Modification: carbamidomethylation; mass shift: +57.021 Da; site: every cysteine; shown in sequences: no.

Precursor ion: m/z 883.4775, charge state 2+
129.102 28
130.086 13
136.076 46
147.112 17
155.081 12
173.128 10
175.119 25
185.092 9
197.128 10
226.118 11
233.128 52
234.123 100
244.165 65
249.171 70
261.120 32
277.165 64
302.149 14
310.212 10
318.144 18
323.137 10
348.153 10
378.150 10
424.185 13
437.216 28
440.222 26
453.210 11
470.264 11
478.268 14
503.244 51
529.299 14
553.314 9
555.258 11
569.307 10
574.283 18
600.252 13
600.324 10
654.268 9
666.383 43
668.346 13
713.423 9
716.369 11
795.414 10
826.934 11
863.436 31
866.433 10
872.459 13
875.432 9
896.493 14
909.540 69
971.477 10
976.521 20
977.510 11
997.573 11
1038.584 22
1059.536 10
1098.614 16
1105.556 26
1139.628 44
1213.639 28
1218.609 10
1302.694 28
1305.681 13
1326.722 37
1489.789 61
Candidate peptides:
* (+26)-IHYLDTTTLIEPAPR (uncertain, 40%)
Measured neutral mass: 1764.940 Da
Fragment matches:
imm. Y 136.076
y1 175.119
a2 249.171
b2 277.165
b3 440.222
b4 553.314
y5 569.307
b5 668.346
b8 971.477
y9 997.573
y10 1098.614
y11 1213.639
y12 1326.722
y13 1489.789

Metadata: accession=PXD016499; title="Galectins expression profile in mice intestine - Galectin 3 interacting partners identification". Origin (species): Mus musculus. The sample: strain: C57BL/6; material: jejunum enterocytes. Cleavage enzyme: trypsin. Fragmentation was done with HCD.